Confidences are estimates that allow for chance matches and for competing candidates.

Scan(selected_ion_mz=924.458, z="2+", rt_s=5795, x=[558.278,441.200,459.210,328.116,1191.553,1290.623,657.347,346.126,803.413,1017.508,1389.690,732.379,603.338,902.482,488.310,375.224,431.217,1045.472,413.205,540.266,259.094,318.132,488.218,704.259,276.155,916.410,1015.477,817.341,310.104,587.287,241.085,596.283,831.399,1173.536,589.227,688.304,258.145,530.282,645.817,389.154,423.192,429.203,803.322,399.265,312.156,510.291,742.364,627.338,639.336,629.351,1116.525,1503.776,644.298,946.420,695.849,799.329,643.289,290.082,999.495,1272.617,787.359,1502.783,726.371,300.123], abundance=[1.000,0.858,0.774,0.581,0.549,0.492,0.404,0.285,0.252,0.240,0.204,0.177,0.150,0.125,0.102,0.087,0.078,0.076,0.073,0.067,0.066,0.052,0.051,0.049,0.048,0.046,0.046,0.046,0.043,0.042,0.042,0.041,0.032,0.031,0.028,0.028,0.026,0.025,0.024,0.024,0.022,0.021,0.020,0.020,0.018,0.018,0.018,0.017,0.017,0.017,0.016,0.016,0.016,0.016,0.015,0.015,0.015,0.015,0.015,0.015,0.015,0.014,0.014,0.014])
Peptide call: [Acetyl]-SESLVVC[Propionamide]DVAEDLVEK
Estimated probability: 99%
Also possible: none found
Chemical formula: C78H130N18O31S | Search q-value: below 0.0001 | Protein: Glia maturation factor beta (GMFB, P60983) | Position in protein: 2-17 | Organism: Homo sapiens | Observed mass: 1846.901 Da
Fragment ions: [(558.278, "b5"), (441.200, "b4-H2O"), (459.210, "b4"), (328.116, "b3-H2O"), (1191.553, "y10"), (1290.623, "y11"), (657.347, "b6"), (346.126, "b3"), (803.413, "y7"), (1017.508, "y9"), (1389.690, "y12"), (732.379, "y6"), (603.338, "y5"), (902.482, "y8"), (488.310, "y4"), (375.224, "y3"), (431.217, "a4"), (540.266, "b5-H2O"), (259.094, "b2"), (318.132, "a3"), (488.218, "VVC[Propionamide]D internal"), (276.155, "y2"), (241.085, "b2-H2O"), (596.283, "y10^2+"), (831.399, "b7"), (1173.536, "y10-H2O"), (258.145, "y2-H2O"), (530.282, "a5"), (645.817, "y11^2+"), (639.336, "b6-H2O"), (629.351, "a6"), (1116.525, "b10"), (1503.776, "y13 isotope"), (946.420, "b8"), (290.082, "C[Propionamide]D internal"), (999.495, "y9-H2O"), (1272.617, "y11-H2O"), (1502.783, "y13")]

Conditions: Sample source (organism): Homo sapiens. The digest was prepared with trypsin. Instrument | timsTOF Pro.